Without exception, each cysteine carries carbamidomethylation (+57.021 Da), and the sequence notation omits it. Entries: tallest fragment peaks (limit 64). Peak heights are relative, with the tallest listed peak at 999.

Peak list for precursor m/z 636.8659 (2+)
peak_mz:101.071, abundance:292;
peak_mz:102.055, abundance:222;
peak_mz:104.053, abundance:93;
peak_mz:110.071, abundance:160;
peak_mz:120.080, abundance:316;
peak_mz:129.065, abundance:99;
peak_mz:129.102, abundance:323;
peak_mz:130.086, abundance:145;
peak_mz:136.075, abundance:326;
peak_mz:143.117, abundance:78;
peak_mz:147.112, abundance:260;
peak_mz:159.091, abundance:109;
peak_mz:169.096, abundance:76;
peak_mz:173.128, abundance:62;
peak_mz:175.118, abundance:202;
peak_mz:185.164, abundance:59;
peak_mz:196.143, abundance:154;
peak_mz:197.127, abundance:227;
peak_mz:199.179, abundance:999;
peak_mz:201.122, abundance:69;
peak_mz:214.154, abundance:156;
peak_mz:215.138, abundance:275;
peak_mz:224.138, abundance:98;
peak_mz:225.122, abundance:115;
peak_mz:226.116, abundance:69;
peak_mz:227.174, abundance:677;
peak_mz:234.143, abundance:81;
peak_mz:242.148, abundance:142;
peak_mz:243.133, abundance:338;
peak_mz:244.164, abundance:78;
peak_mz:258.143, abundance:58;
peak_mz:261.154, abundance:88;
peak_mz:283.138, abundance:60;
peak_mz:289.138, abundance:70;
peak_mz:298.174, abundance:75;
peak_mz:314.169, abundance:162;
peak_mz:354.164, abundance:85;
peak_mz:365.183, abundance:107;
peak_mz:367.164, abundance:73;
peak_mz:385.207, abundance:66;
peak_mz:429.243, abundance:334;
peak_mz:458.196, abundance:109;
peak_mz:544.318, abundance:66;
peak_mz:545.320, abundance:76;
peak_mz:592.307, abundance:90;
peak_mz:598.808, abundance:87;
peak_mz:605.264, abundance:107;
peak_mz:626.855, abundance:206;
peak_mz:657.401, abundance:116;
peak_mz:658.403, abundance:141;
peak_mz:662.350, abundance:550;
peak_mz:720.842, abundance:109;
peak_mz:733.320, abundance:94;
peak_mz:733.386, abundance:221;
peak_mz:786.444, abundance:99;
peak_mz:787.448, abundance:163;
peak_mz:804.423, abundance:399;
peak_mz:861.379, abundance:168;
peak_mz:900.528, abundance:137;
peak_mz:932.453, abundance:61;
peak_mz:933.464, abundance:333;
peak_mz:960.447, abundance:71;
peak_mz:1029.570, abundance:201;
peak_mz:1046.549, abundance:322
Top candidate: LIIEAAPSLMSK
Certainty: confident
Other contenders: -
Chemical formula: C57H101N13O17S; Monoisotopic mass: 1271.7159 Da; Precursor error: +1.0 ppm; Bonds covered: 8 of 11; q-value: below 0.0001; Protein: N-acetyl-alpha-glucosaminidase (NAGLU, A0A671V3V6); Species: Sparus aurata; Measured neutral mass: 1271.717 Da
Marked peaks: 147.112 [y(1)], 234.143 [y(2)], 365.183 [y(3)], 662.350 [y(6)], 733.386 [y(7)], 804.423 [y(8)], 933.464 [y(9)], 1046.549 [y(10)], 227.174 [b(2)], 129.102 [y(1)-H2O], 130.086 [y(1)-NH3], 199.179 [a(2)], 298.174 [internal PSL], 314.169 [internal IEA], 385.207 [internal IEAA], 102.055 [immonium E], 104.053 [immonium M]
Likely also present: ARDDFQQVIQLYPANK, charge 3, m/z 636.00; its peaks: 261.154 [y(2)], 429.243 [y(4)], 458.196 [b(4)], 592.307 [y(5)], 605.264 [b(5)], 733.320 [b(6)], 861.379 [b(7)], 960.447 [b(8)]

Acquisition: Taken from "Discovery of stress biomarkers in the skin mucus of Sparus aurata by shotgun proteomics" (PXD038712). In terms of species, the sample is from Sparus aurata. Experimental condition: material: skin mucus; treatment: hypoxia. Proteolysis was carried out with trypsin. The instrument was Q Exactive.